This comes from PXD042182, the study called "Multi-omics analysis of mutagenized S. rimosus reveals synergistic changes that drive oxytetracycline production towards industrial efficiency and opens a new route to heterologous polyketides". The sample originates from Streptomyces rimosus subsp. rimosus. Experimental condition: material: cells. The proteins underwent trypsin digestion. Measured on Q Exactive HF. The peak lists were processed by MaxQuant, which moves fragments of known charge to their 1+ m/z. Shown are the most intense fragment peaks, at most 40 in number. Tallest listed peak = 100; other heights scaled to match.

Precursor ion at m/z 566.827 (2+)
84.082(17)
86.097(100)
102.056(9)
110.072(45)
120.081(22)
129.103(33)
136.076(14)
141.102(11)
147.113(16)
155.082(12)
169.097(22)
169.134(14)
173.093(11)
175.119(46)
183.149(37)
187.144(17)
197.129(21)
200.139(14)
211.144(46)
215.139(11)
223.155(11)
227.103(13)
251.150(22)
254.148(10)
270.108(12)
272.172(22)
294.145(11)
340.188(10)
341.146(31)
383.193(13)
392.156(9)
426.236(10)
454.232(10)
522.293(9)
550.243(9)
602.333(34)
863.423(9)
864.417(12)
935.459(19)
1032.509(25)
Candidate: none found